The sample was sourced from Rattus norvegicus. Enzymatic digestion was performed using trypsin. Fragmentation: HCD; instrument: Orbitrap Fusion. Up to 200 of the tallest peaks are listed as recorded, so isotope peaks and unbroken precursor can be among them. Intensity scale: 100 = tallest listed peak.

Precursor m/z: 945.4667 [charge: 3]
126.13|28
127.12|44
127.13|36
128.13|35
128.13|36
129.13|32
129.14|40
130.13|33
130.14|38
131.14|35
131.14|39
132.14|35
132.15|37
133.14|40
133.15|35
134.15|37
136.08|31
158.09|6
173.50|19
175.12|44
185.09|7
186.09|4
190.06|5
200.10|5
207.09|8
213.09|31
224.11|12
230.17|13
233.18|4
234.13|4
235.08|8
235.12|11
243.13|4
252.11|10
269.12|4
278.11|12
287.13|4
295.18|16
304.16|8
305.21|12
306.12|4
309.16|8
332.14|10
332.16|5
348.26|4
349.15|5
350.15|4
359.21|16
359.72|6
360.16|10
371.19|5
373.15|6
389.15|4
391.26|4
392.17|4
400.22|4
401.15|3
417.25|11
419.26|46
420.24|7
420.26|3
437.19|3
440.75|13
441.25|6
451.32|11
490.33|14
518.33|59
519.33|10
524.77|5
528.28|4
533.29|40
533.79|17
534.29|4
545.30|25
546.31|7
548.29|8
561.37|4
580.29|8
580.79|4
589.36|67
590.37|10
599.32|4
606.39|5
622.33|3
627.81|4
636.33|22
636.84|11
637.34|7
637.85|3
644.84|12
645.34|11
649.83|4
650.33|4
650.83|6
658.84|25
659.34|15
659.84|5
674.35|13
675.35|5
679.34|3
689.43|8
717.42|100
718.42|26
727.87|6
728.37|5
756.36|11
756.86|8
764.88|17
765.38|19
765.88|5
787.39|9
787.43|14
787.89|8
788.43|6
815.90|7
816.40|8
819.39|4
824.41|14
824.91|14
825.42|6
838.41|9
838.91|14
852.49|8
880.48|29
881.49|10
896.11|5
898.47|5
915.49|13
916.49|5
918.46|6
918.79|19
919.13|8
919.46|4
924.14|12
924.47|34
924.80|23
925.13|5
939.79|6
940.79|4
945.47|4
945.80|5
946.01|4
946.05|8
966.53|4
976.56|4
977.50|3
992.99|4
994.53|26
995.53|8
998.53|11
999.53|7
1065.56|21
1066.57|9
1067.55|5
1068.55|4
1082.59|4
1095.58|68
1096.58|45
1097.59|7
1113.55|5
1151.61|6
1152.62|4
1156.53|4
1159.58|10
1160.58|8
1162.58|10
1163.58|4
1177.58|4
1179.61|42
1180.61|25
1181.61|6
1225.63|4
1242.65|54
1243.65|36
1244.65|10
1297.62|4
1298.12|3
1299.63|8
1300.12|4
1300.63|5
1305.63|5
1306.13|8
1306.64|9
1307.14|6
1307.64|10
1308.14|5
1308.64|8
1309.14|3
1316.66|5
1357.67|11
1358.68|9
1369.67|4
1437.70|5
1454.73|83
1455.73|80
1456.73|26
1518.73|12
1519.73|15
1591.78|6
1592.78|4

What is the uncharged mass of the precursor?
Neutral mass: 2833.378 Da; formula: (m/z − 1.00728) × 3.

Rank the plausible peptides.
#1 [TMTpro]-NVAQYNANHPDFPM[Oxidation]QIEQLER (prob. 0.99)

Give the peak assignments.
y1 175.12; y2 304.16; y3 417.25; y4 545.30; y5 674.35; y6 787.43; y7 915.49; y9 1159.58; y9++ 580.29; y12 1518.73; b1 419.26; b2 518.33; b3 589.36; b4 717.42; b5 880.48; b6 994.53; b7 1065.56; b8 1179.61; b9 1316.66; b9++ 658.84; b11++ 764.88; b12++ 838.41; y1-NH3 158.09; y2-NH3 287.13; y3-NH3 400.22; y4-NH3 528.28; y7-NH3 898.47; y8-CH4SO 998.53; y9-CH4SO 1095.58; y9-CH4SO++ 548.29; y10-CH4SO 1242.65; y11-CH4SO 1357.67; y12-CH4SO 1454.73; y13-CH4SO 1591.78; y13-H2O++ 819.39; b6-NH3 977.50; b8-NH3 1162.58; b9-NH3 1299.63; b9-H2O++ 649.83; b9-NH3++ 650.33; b11-NH3++ 756.36; a1 391.26; a2 490.33; a3 561.37; a4 689.43; a5 852.49; a6 966.53; a8 1151.61; precursor-CH4SO+++ 924.14; precursor-NH3+++ 939.79; precursor+++ 945.47; PD-CO internal 185.09; NA internal 186.09; AQ internal 200.10; PD internal 213.09; NH-CO internal 224.11; HP internal 235.12; IE internal 243.13; NH internal 252.11; YN internal 278.11; YNA internal 349.15; HPD internal 350.15; PDF internal 360.16; QIE internal 371.19; PM[Oxidation]Q internal 373.15; NANH internal 437.19; immonium Y 136.08; cleaved tag 305.21; reporter 126.13; reporter 127.12; reporter 127.13; reporter 128.13; reporter 128.13; reporter 129.13; reporter 129.14; reporter 130.13; reporter 130.14; reporter 131.14; reporter 131.14; reporter 132.14; reporter 132.15; reporter 133.14; reporter 133.15; reporter 134.15; b1 isotope 420.26; b2 isotope 519.33; y4 isotope 546.31; y9++ isotope 580.79; b3 isotope 590.37; b9-NH3++ isotope 650.83; b9++ isotope 659.34; b9++ 2nd isotope 659.84; y5 isotope 675.35; b4 isotope 718.42; b11-NH3++ isotope 756.86; b11++ isotope 765.38; b11++ 2nd isotope 765.88; y6 isotope 788.43; b12++ isotope 838.91; b5 isotope 881.49; y7 isotope 916.49; precursor-CH4SO+++ isotope 924.47; precursor-CH4SO+++ 2nd isotope 924.80; precursor-CH4SO+++ 3rd isotope 925.13; precursor+++ isotope 945.80; b6 isotope 995.53; y8-CH4SO isotope 999.53; b7 isotope 1066.57; y9-CH4SO isotope 1096.58; y9-CH4SO 2nd isotope 1097.59; a8 isotope 1152.62; y9 isotope 1160.58; b8-NH3 isotope 1163.58; b8 isotope 1180.61; b8 2nd isotope 1181.61; y10-CH4SO isotope 1243.65; y10-CH4SO 2nd isotope 1244.65; b9-NH3 isotope 1300.63; y11-CH4SO isotope 1358.68; y12-CH4SO isotope 1455.73; y12-CH4SO 2nd isotope 1456.73; y12 isotope 1519.73; y13-CH4SO isotope 1592.78

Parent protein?
Cytoplasmic dynein 1 heavy chain 1 (Dync1h1, P38650), residues 2466 to 2486; the same sequence is also encoded elsewhere (other genes: 1).

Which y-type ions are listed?
y1, y2, y3, y4, y5, y6, y7, y9 and y12.

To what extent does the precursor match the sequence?
Calc. m/z 945.4665, error +0.2 ppm.